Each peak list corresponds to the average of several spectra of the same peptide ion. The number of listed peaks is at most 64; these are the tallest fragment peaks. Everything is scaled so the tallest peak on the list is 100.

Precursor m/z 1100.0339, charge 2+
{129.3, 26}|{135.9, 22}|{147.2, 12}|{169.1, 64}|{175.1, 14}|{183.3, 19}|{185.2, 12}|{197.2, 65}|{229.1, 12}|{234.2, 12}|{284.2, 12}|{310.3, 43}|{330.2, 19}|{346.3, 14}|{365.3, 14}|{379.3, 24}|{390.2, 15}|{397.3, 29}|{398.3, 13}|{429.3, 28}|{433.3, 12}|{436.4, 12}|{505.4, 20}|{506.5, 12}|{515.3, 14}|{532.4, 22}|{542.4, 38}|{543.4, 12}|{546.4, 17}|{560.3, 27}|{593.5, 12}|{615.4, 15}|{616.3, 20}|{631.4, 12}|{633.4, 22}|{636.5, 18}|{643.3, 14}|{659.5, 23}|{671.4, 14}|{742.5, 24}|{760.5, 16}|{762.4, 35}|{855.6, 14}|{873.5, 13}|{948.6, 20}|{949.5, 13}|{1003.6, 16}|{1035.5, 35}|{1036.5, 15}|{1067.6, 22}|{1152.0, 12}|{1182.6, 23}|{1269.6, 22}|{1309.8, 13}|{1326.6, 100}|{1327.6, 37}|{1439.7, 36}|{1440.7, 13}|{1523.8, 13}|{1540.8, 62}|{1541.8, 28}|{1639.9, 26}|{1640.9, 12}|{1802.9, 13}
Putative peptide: PVLSYVTLGSFSWEQDNEK, confident
Monoisotopic mass: 2198.0532 Da
Matched intensity: 72%
Stretches of unproven order: P1-V2, N17-E18
Fragment annotation: 147.2: y1, 390.2: y3, 505.4: y4, 633.4: y5, 762.4: y6, 948.6: y7, 1035.5: y8, 1182.6: y9, 1269.6: y10, 1326.6: y11, 1439.7: y12, 1540.8: y13, 1639.9: y14, 1802.9: y15, 197.2: b2, 310.3: b3, 397.3: b4, 560.3: b5, 659.5: b6, 760.5: b7, 873.5: b8, 615.4: y5-H2O, 616.3: y5-NH3, 1523.8: y13-NH3, 379.3: b4-H2O, 542.4: b5-H2O, 742.5: b7-H2O, 855.6: b8-H2O, 169.1: a2, 532.4: a5, 631.4: a6, 543.4: b5-H2O M+1, 949.5: y7 M+1, 1036.5: y8 M+1, 1327.6: y11 M+1, 1440.7: y12 M+1, 1541.8: y13 M+1, 1640.9: y14 M+1

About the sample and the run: The sample was sourced from Zea mays. Note that fragmentation was by HCD. Low-resolution MS/MS; allow 0.5 m/z on fragment masses.